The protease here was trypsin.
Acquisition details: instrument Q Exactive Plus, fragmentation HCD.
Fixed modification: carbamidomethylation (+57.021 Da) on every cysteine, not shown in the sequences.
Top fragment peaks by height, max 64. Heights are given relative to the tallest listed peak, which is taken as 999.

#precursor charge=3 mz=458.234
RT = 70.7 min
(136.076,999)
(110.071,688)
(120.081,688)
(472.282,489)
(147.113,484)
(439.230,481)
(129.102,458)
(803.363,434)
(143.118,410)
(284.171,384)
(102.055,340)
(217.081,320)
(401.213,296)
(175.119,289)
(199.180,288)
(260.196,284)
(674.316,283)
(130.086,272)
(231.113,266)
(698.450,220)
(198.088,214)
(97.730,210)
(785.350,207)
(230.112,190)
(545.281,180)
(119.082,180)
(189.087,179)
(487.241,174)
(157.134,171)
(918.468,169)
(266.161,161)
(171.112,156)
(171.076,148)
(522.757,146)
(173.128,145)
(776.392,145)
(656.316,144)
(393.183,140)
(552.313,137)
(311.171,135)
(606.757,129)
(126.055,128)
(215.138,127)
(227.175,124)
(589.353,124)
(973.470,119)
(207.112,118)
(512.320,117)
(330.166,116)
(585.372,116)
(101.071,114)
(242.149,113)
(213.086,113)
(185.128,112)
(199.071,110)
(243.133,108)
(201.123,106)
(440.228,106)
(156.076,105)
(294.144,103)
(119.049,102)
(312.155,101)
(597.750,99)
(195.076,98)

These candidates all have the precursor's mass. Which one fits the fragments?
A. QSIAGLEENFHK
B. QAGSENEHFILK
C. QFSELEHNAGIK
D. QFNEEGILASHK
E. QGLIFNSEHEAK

A, i.e. QSIAGLEENFHK. Matched b and y ions: 8 for A, 2 for B, 2 for C, 2 for D and 1 for E.

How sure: 99%
Peak labels: y1 (147.11), y2 (284.17), y4 (545.28), y5 (674.32), y6 (803.36), y8 (973.47), y8 2+ (487.24), y9 2+ (522.76), y1-H2O (129.10), y1-NH3 (130.09), y2-H2O (266.16), y5-H2O (656.32), y6-H2O (785.35), y6-H2O 2+ (393.18), b2-H2O (198.09), b2-NH3 (199.07), b3-H2O (311.17), b3-NH3 (312.16), b5-H2O (439.23), b6-H2O (552.31), a1 (101.07), int(IAG) (242.15), imm E (102.06), imm H (110.07), imm F (120.08)